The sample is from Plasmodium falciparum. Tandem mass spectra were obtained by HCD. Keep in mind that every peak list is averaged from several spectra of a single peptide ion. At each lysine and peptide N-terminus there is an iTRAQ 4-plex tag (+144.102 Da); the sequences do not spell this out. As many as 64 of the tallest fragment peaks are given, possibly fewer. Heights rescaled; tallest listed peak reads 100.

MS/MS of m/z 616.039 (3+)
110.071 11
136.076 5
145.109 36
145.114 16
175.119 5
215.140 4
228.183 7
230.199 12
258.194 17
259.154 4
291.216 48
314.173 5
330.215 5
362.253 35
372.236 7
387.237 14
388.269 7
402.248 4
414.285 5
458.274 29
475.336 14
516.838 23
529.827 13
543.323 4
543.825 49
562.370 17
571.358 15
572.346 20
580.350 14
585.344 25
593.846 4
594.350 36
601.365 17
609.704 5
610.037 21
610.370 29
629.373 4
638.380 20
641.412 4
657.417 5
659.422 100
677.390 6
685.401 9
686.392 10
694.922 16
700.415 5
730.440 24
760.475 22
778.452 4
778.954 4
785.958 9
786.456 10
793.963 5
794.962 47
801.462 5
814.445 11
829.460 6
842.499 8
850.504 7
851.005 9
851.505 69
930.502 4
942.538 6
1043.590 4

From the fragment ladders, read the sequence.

The precursor at m/z 616.039, charge 3+, has a neutral mass of 1845.095 Da.

Reading the y ions from the C-terminus, with water plus a proton (19.018) as the start:
y1 291.216: +272.198 = K(+144.10)
y2 362.253: +71.037 = A
y3 475.336: +113.083 = L/I
y4 562.370: +87.034 = S
y5 659.422: +97.052 = P
y6 760.475: +101.053 = T
From the final y ion to the whole peptide (MH+): 1085.63 = a stretch that the mass alone does not identify

b ions: N-terminus first, starting mass one proton (1.007):
b1 258.194: +257.187 = L/I with the terminal +144.10
b2 387.237: +129.043 = E
b3 458.274: +71.037 = A
b4 571.358: +113.084 = L/I
b5 685.401: +114.043 = N
b6 814.445: +129.044 = E

From b 814.445, y 760.475 and the neutral mass: 272.19 = K(+144.10)

Matched peptide: IEALNEKTPSLAK. Calculated mass: 1845.094 Da. The steps do not tell L from I, so the letters chosen there are not shown by the ladders.

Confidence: 99%
Peak identities: 145.109 (tag ion), 230.199 (a1), 258.194 (b1), 291.216 (y1), 314.173 (int EAL), 330.215 (y5++), 362.253 (y2), 387.237 (b2), 402.248 (int EK), 458.274 (b3), 475.336 (y3), 516.838 (y7++), 543.825 (b7++), 562.370 (y4), 571.358 (b4), 585.344 (b8-H2O++), 594.350 (b8++), 610.037 (precursor-H2O+++), 610.370 (precursor-NH3+++), 629.373 (y9-H2O++), 638.380 (y9++), 641.412 (y5-H2O), 657.417 (a5), 659.422 (y5), 677.390 (b10-H2O++), 685.401 (b5), 686.392 (b10++), 694.922 (y10++), 730.440 (y11++), 760.475 (y6), 778.452 (b12++), 778.954 (b12++ isotope), 785.958 (y12-H2O++), 786.456 (y12-NH3++), 794.962 (y12++), 814.445 (b6)